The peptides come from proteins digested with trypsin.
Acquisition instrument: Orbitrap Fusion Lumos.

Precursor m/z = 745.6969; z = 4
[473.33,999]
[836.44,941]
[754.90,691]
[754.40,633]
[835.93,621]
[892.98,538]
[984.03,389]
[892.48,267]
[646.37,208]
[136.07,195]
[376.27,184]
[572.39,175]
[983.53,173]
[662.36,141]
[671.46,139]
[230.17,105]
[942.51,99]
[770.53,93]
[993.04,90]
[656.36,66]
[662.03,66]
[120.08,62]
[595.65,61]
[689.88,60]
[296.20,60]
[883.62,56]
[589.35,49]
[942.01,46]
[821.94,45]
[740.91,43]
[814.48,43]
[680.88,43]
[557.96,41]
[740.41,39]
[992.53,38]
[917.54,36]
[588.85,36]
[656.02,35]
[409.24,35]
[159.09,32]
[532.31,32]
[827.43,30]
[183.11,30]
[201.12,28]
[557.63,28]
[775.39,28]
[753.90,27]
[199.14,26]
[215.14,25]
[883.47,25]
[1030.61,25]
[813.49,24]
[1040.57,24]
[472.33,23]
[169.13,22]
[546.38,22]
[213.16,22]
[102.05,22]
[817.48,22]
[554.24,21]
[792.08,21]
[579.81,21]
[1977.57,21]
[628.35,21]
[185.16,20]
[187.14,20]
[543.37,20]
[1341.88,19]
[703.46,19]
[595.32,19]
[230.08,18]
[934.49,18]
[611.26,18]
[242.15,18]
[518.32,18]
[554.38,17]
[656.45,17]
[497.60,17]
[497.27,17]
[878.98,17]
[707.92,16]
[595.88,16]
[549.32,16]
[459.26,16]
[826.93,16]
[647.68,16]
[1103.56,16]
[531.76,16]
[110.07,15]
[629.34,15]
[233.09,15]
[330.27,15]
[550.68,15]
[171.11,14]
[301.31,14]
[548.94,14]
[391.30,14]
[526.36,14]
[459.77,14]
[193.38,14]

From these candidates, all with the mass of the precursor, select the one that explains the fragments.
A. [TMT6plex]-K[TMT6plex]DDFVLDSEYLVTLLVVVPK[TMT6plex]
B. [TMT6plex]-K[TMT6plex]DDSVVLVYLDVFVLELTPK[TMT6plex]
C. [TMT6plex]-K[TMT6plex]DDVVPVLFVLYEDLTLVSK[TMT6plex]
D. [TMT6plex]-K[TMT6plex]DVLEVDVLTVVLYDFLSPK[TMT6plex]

[TMT6plex]-K[TMT6plex]DDFVLDSEYLVTLLVVVPK[TMT6plex], choice A. The matched b and y ions number 17 for A, 4 for B, 3 for C and 2 for D.

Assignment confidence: 99%
Interpreted peaks:
376.27  y1
473.33  y2
572.39  y3
671.46  y4
770.53  y5
883.62  y6
817.48  b3
409.24  b3^2
532.31  b5^2
588.85  b6^2
646.37  b7^2
689.88  b8^2
754.40  b9^2
835.93  b10^2
892.48  b11^2
942.01  b12^2
992.53  b13^2
554.38  y3-H2O
680.88  b8-H2O^2
826.93  b10-H2O^2
883.47  b11-H2O^2
983.53  b13-H2O^2
984.03  b13-NH3^2
1040.57  b14-NH3^2
183.11  int VT-H2O
185.16  int VL-CO
187.14  int TL-CO
199.14  int VV
201.12  int VT
213.16  int VL
215.14  int TL
296.20  int VVP
102.05  imm E
120.08  imm F
136.07  imm Y
230.17  tag ion
589.35  b6^2 13C
754.90  b9^2 13C
827.43  b10-H2O^2 13C
836.44  b10^2 13C
892.98  b11^2 13C
942.51  b12^2 13C